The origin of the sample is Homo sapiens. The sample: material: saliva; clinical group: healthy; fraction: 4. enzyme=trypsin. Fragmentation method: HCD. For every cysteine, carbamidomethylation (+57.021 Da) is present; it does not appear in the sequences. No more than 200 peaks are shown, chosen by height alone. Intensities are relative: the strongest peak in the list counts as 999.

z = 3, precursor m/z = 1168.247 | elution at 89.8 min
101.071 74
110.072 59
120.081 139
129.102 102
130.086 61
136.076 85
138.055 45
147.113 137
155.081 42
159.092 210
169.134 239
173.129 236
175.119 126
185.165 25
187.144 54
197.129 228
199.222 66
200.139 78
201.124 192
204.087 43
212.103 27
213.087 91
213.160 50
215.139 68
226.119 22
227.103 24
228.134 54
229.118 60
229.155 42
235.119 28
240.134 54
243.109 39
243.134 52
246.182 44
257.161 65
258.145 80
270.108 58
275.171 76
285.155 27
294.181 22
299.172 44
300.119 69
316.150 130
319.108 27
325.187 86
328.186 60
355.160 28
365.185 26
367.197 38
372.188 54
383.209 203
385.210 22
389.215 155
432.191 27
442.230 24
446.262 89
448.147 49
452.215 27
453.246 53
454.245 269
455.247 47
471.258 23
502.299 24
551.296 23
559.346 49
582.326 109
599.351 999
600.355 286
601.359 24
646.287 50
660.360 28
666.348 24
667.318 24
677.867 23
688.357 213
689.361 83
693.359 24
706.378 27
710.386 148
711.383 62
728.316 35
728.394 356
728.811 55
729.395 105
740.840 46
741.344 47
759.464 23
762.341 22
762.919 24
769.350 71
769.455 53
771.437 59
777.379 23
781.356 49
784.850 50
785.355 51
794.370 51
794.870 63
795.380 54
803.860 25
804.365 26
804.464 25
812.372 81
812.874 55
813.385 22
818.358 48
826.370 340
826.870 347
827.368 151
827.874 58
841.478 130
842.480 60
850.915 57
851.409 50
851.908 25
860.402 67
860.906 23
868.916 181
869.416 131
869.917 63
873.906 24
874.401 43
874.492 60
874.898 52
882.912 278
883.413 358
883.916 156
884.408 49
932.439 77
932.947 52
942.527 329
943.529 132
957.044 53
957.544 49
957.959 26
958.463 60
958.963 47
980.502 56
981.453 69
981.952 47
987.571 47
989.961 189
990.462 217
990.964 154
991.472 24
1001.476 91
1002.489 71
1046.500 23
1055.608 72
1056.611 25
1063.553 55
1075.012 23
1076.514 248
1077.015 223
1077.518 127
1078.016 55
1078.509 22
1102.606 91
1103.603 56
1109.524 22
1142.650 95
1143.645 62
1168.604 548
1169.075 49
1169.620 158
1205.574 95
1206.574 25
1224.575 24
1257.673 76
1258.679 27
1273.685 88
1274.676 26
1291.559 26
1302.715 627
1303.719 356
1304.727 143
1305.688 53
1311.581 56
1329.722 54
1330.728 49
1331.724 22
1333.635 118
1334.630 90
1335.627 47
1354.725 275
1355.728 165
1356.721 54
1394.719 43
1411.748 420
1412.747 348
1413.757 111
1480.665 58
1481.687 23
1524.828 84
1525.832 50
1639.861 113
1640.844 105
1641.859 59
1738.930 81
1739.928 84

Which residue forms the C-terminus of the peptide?
Lysine, written K.

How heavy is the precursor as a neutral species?
3501.719 Da, from (m/z − 1.00728) × 3.

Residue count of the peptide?
Residues: 32.

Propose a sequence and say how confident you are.
PVWAPHPTDGFQM[Oxidation]GNIVDIGPDSLTIEPLNQK
Confidence: firm, 99%
Runners-up: none

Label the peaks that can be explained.
101.07  imm(Q)
110.07  imm(H)
120.08  imm(F)
129.10  y1-H2O
130.09  y1-NH3
147.11  y1
155.08  GP internal
159.09  imm(W)
169.13  a2
173.13  SL-CO internal
185.17  IV-CO internal
187.14  LT-CO internal
197.13  b2
200.14  NI-CO internal
201.12  SL internal
213.09  PD internal
213.16  IV internal
215.14  LT internal
227.10  EP internal
228.13  NI internal
229.12  DI internal
235.12  PH internal
243.11  NQ internal
243.13  IE internal
257.16  y2-H2O
258.15  y2-NH3
270.11  GPD internal
275.17  y2
285.16  GNI internal
300.12  PDS internal
316.15  DSL internal
319.11  M[Oxidation]GN internal
325.19  PLN internal
328.19  IVD internal
372.19  y3-NH3
383.21  b3
385.21  VDIG internal
389.22  y3
432.19  M[Oxidation]GNI internal
442.23  NIVD internal
453.25  PLNQ internal
454.25  b4
455.25  b4+i
502.30  y4
551.30  b5
582.33  y5-NH3
599.35  y5
600.36  y5+i
601.36  y5+2i
646.29  PTDGFQ internal
660.36  a6
667.32  b12(2+)
677.87  y12(2+)
688.36  b6
689.36  b6+i
706.38  y13(2+)
710.39  y6-H2O
711.38  y6-H2O+i
728.39  y6
729.40  y6+i
740.84  b13(2+)
741.34  b13(2+)+i
762.92  y14(2+)
769.35  b14(2+)
826.37  b15(2+)
826.87  b15(2+)+i
827.37  b15(2+)+2i
827.87  b15(2+)+3i
841.48  y7
842.48  y7+i
873.91  b16-H2O(2+)
874.40  b16-NH3(2+)
874.90  b16-NH3(2+)+i
882.91  b16(2+)
883.41  b16(2+)+i
883.92  b16(2+)+2i
932.44  b17(2+)
932.95  b17(2+)+i
942.53  y8
943.53  y8+i
981.45  b18-NH3(2+)
981.95  b18-NH3(2+)+i
989.96  b18(2+)
990.46  b18(2+)+i
990.96  b18(2+)+2i
991.47  b18(2+)+3i
1001.48  b9
1046.50  b19(2+)
1055.61  y9
1056.61  y9+i
1075.01  b20(2+)
1142.65  y10
1143.65  y10+i
1205.57  b11
1206.57  b11+i
1224.58  b23(2+)
1257.67  y11
1258.68  y11+i
1333.64  b12
1334.63  b12+i
1335.63  b12+2i
1354.73  y12
1355.73  y12+i
1356.72  y12+2i
1394.72  y13-NH3
1411.75  y13
1412.75  y13+i
1413.76  y13+2i
1480.67  b13
1524.83  y14
1525.83  y14+i
1639.86  y15
1738.93  y16
1739.93  y16+i